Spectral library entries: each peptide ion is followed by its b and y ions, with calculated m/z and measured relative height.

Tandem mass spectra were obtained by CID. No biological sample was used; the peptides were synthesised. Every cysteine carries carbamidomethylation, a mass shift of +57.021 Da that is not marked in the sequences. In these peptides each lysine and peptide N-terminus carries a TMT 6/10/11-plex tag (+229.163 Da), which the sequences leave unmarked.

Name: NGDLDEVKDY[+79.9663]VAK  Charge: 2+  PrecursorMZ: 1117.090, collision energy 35
> m=344.21 h=60 (b1)
> m=376.28 h=130 (y1)
> m=401.23 h=10 (b2)
> m=447.31 h=90 (y2)
> m=516.26 h=400 (b3)
> m=546.38 h=90 (y3)
> m=629.35 h=50 (b4)
> m=631.35 h=60 (y6++)
> m=665.37 h=10 (b8++)
> m=680.89 h=10 (y7++)
> m=722.89 h=60 (b9++)
> m=744.37 h=1000 (b5)
> m=745.41 h=250 (y8++)
> m=789.41 h=730 (y4)
> m=802.92 h=50 (y9++)
> m=844.40 h=70 (b10++)
> m=859.46 h=260 (y10++)
> m=873.42 h=220 (b6)
> m=893.94 h=70 (b11++)
> m=904.44 h=120 (y5)
> m=916.98 h=60 (y11++)
> m=929.46 h=90 (b12++)
> m=945.49 h=180 (y12++)
> m=972.48 h=240 (b7)
> m=1261.70 h=160 (y6)
> m=1329.74 h=140 (b8)
> m=1360.76 h=90 (y7)
> m=1444.77 h=520 (b9)
> m=1489.81 h=180 (y8)
> m=1604.83 h=50 (y9)
> m=1687.80 h=20 (b10)
> m=1717.92 h=230 (y10)
> m=1786.87 h=40 (b11)
> m=1857.90 h=90 (b12)
> m=1889.97 h=30 (y12)

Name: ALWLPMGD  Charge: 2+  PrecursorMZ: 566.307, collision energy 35
> m=191.07 h=20 (y2)
> m=414.29 h=20 (b2)
> m=419.16 h=880 (y4)
> m=532.24 h=120 (y5)
> m=600.37 h=140 (b3)
> m=713.45 h=1000 (b4)
> m=941.55 h=80 (b6)

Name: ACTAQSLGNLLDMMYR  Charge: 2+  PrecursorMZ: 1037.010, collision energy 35
> m=301.21 h=60 (b1)
> m=338.18 h=30 (y2)
> m=461.24 h=120 (b2)
> m=469.22 h=40 (y3)
> m=562.29 h=130 (b3)
> m=600.26 h=1000 (y4)
> m=613.31 h=10 (y10++)
> m=633.32 h=150 (b4)
> m=656.82 h=20 (y11++)
> m=715.29 h=130 (y5)
> m=756.37 h=20 (y13++)
> m=761.38 h=380 (b5)
> m=828.37 h=120 (y6)
> m=848.41 h=270 (b6)
> m=886.91 h=30 (y15++)
> m=941.46 h=100 (y7)
> m=961.50 h=240 (b7)
> m=1018.52 h=260 (b8)
> m=1055.50 h=70 (y8)
> m=1112.52 h=390 (y9)
> m=1132.56 h=190 (b9)
> m=1225.61 h=170 (y10)
> m=1245.65 h=230 (b10)
> m=1312.64 h=290 (y11)
> m=1358.73 h=110 (b11)
> m=1440.70 h=100 (y12)
> m=1473.76 h=680 (b12)
> m=1511.73 h=120 (y13)
> m=1604.80 h=40 (b13)
> m=1612.78 h=110 (y14)
> m=1735.84 h=30 (b14)
> m=1772.81 h=110 (y15)
> m=1898.90 h=70 (b15)

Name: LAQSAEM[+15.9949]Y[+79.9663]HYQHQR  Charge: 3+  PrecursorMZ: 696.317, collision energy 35
> m=303.18 h=150 (y2)
> m=343.25 h=70 (b1)
> m=366.18 h=30 (y5++)
> m=414.29 h=80 (b2)
> m=434.71 h=290 (y6++)
> m=440.24 h=370 (y3)
> m=542.35 h=170 (b3)
> m=556.23 h=140 (y7++)
> m=568.30 h=420 (y4)
> m=629.38 h=330 (b4)
> m=678.80 h=1000 (b9++)
> m=700.42 h=60 (b5)
> m=729.78 h=70 (y10++)
> m=731.36 h=350 (y5)
> m=760.33 h=150 (b10++)
> m=773.30 h=60 (y11++)
> m=824.36 h=340 (b11++)
> m=829.46 h=370 (b6)
> m=868.42 h=140 (y6)
> m=872.85 h=160 (y13++)
> m=892.89 h=150 (b12++)
> m=956.92 h=180 (b13++)
> m=976.50 h=70 (b7)
> m=1111.45 h=60 (y7)
> m=1219.53 h=100 (b8)

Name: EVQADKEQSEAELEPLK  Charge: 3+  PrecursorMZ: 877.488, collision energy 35
> m=359.21 h=60 (b1)
> m=376.28 h=150 (y1)
> m=458.28 h=50 (b2)
> m=489.36 h=30 (y2)
> m=565.33 h=40 (b6++)
> m=586.34 h=720 (b3)
> m=629.86 h=130 (b7++)
> m=657.38 h=30 (b4)
> m=693.89 h=140 (b8++)
> m=715.46 h=150 (y4)
> m=737.40 h=90 (b9++)
> m=772.40 h=350 (b5)
> m=801.92 h=340 (b10++)
> m=828.54 h=190 (y5)
> m=837.44 h=250 (b11++)
> m=901.96 h=610 (b12++)
> m=930.03 h=440 (y12++)
> m=957.58 h=70 (y6)
> m=958.50 h=400 (b13++)
> m=987.54 h=40 (y13++)
> m=1023.06 h=1000 (y14++)
> m=1028.62 h=110 (y7)
> m=1071.55 h=40 (b15++)
> m=1087.09 h=60 (y15++)
> m=1128.09 h=30 (b16++)
> m=1129.66 h=10 (b6)
> m=1136.63 h=100 (y16++)
> m=1157.66 h=30 (y8)
> m=1244.69 h=40 (y9)
> m=1258.70 h=20 (b7)
> m=1372.75 h=20 (y10)

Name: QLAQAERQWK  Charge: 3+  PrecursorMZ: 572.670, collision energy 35
> m=188.64 h=20 (y1++)
> m=358.23 h=392 (b1)
> m=376.28 h=608 (y1)
> m=423.76 h=1000 (y4++)
> m=471.31 h=314 (b2)
> m=488.28 h=78 (y5++)
> m=513.80 h=745 (b7++)
> m=523.80 h=137 (y6++)
> m=542.35 h=529 (b3)
> m=562.36 h=549 (y2)
> m=577.83 h=39 (b8++)
> m=587.83 h=98 (y7++)
> m=623.35 h=431 (y8++)
> m=670.41 h=490 (b4)
> m=679.89 h=765 (y9++)
> m=690.41 h=490 (y3)
> m=741.45 h=255 (b5)
> m=870.49 h=392 (b6)
> m=1026.59 h=20 (b7)

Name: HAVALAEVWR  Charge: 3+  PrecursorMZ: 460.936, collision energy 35
> m=175.12 h=70 (y1)
> m=219.64 h=20 (b2++)
> m=230.64 h=30 (y3++)
> m=269.17 h=240 (b3++)
> m=304.69 h=700 (b4++)
> m=330.68 h=60 (y5++)
> m=361.20 h=1000 (y2)
> m=367.23 h=50 (b1)
> m=387.22 h=100 (y6++)
> m=396.75 h=510 (b6++)
> m=422.74 h=130 (y7++)
> m=438.27 h=130 (b2)
> m=510.81 h=150 (b8++)
> m=537.33 h=190 (b3)
> m=589.31 h=490 (y4)
> m=603.85 h=20 (b9++)
> m=608.37 h=440 (b4)
> m=660.35 h=500 (y5)
> m=721.46 h=130 (b5)
> m=773.43 h=110 (y6)
> m=792.49 h=30 (b6)
> m=844.47 h=140 (y7)

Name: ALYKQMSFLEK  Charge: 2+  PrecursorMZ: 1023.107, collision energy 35
> m=301.21 h=111 (b1)
> m=376.28 h=683 (y1)
> m=414.29 h=238 (b2)
> m=505.32 h=413 (y2)
> m=531.84 h=48 (b5++)
> m=577.35 h=238 (b3)
> m=597.36 h=79 (b6++)
> m=618.40 h=381 (y3)
> m=640.88 h=111 (b7++)
> m=714.41 h=222 (b8++)
> m=734.93 h=206 (y8++)
> m=765.47 h=365 (y4)
> m=770.95 h=222 (b9++)
> m=816.47 h=524 (y9++)
> m=835.47 h=540 (b10++)
> m=852.50 h=762 (y5)
> m=873.01 h=1000 (y10++)
> m=934.61 h=698 (b4)
> m=983.54 h=667 (y6)
> m=1062.67 h=635 (b5)
> m=1111.60 h=571 (y7)
> m=1193.71 h=556 (b6)
> m=1280.74 h=333 (b7)
> m=1427.81 h=333 (b8)
> m=1468.86 h=397 (y8)
> m=1540.90 h=413 (b9)
> m=1631.92 h=349 (y9)
> m=1669.94 h=841 (b10)
> m=1745.01 h=206 (y10)